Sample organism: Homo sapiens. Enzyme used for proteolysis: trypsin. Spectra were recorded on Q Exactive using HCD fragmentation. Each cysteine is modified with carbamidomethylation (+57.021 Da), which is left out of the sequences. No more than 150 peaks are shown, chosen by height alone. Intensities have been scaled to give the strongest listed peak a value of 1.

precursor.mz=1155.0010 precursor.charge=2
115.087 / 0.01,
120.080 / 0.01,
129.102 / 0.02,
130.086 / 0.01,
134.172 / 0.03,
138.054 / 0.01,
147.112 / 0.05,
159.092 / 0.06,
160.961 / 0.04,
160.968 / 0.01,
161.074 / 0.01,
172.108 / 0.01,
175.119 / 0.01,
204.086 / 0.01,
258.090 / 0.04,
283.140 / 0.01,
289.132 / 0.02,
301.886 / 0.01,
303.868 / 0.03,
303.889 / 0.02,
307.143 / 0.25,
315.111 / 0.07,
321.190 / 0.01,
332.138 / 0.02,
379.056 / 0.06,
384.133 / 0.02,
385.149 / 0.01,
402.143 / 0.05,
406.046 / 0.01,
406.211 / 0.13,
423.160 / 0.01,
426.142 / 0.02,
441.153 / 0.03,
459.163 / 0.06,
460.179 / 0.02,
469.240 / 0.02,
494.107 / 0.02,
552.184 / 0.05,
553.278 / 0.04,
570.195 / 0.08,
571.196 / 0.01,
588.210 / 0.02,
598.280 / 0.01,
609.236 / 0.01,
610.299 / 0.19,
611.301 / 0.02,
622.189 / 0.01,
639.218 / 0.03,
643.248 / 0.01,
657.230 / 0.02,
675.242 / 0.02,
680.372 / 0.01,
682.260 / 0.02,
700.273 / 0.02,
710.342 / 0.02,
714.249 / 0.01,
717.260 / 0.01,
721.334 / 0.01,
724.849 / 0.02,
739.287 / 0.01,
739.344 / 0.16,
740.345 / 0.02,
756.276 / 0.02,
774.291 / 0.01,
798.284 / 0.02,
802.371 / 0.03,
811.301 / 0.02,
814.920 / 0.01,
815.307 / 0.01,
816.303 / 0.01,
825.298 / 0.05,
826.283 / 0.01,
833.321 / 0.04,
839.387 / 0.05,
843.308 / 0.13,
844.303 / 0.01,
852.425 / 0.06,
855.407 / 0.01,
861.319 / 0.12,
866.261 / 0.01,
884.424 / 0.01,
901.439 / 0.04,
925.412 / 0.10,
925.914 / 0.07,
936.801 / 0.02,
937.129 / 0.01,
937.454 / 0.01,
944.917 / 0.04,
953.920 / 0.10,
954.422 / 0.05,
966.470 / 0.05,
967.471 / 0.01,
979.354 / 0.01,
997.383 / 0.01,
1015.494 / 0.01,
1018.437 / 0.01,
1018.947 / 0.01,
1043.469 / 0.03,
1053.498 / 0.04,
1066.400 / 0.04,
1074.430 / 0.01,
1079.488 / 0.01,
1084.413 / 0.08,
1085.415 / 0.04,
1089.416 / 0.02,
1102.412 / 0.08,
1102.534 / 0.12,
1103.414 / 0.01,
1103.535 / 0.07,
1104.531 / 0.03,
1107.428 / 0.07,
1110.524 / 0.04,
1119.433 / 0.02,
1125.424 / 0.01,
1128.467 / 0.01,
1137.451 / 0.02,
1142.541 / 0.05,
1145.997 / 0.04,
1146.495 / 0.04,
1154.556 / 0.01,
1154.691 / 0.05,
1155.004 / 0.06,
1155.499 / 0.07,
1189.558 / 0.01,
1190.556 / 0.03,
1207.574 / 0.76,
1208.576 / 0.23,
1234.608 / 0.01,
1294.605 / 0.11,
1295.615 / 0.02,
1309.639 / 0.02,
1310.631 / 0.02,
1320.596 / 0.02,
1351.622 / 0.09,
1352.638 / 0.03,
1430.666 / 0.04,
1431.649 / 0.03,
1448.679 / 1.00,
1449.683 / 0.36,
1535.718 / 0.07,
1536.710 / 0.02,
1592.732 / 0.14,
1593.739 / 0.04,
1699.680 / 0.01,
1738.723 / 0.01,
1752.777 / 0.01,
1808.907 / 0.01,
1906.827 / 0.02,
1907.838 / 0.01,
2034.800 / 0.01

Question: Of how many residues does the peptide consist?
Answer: Peptide length = 22 residues.

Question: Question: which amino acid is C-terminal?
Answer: Lysine [K].

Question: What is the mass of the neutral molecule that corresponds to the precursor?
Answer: 2307.987 Da. Working: subtract the proton mass 1.00728 from the m/z, then multiply by 2.

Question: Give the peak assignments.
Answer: 147.11 is y1 +K; 307.14 is y2 +C; 406.21 is y3 +V; 553.28 is y4 +F; 610.30 is y5 +G; 739.34 is y6 +E; 852.43 is y7 +I; 966.47 is y8 +N; 1053.50 is y9 +S; 1110.52 is y10 +G; 1207.57 is y11 +P; 1294.61 is y12 +S; 1351.62 is y13 +G; 1448.68 is y14 +P; 724.85 is y14^2+; 1535.72 is y15 +S; 1592.73 is y16 +G; 1752.78 is y17 +C; 925.41 is y18^2+ +P; 1906.83 is y19 +G; 953.92 is y19^2+; 1018.44 is y20^2+ +E; 460.18 is b4; 717.26 is b6 +PC; 774.29 is b7 +G; 861.32 is b8 +S; 1102.41 is b11 +PGS; 1699.68 is b17; 129.10 is y1-H2O; 130.09 is y1-NH3; 289.13 is y2-H2O; 721.33 is y6-H2O; 1189.56 is y11-H2O; 1190.56 is y11-NH3; 1430.67 is y14-H2O; 1431.65 is y14-NH3; 944.92 is y19-H2O^2+; 385.15 is b3-H2O; 756.28 is b7-H2O; 843.31 is b8-H2O; 997.38 is b10-H2O; 1084.41 is b11-H2O; 1738.72 is b18-H2O; 833.32 is a8; 1074.43 is a11; 1146.00 is prec-H2O^2+; 1155.00 is prec^2+; 258.09 is internal PC; 315.11 is internal GPC; 402.14 is internal PCGS; 469.24 is internal PGSNI; 598.28 is internal PGSNIE; 120.08 is immonium F; 159.09 is immonium W; 611.30 is y5 M+1; 740.35 is y6 M+1; 844.30 is b8-H2O M+1; 925.91 is y18^2+ M+1; 954.42 is y19^2+ M+1; 967.47 is y8 M+1; 1018.95 is y20^2+ M+1; 1085.42 is b11-H2O M+1; 1103.41 is b11 M+1; 1146.50 is prec-H2O^2+ M+1; 1155.50 is prec^2+ M+1; 1208.58 is y11 M+1; 1295.62 is y12 M+1; 1449.68 is y14 M+1; 1536.71 is y15 M+1; 1593.74 is y16 M+1; 1907.84 is y19 M+1

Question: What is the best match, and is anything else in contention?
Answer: WSEGPCGSPGSPGSNIEGFVCK
Confidence: firm, 99%

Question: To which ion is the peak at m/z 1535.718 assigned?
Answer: The m/z 1535.718 peak is y15, meaning the last 15 residues (SPGSPGSNIEGFVCK), charge 1+.

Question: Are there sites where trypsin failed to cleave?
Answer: Zero.